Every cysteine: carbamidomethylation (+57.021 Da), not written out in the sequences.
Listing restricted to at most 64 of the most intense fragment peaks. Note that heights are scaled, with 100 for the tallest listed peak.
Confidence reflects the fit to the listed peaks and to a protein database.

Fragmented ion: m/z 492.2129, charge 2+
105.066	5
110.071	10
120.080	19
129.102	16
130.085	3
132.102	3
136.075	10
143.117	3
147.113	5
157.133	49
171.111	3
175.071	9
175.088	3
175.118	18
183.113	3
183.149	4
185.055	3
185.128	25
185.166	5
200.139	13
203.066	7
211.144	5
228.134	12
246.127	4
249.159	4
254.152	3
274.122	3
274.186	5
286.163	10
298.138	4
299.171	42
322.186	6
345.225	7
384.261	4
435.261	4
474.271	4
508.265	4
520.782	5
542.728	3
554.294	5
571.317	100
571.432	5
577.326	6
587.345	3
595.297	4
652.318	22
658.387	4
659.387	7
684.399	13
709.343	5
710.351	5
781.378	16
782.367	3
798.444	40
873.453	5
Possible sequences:
* DSEGSWFR (99%)
Chemical formula: C43H58N12O15
Protein match: Nipsnap homolog 1 (Nipsnap1, A0A8C2M428)
Position in protein: 38-45
Observed mass: 982.411 Da
Ions assigned: 120.080 immonium F; 175.071 a2; 175.118 y1; 185.055 b2-H2O; 203.066 b2; 322.186 y2; 508.265 y3; 595.297 y4; 652.318 y5

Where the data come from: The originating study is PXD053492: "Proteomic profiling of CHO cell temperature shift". The analysed material came from Cricetulus griseus. enzyme=trypsin. Acquired on Orbitrap Eclipse with HCD.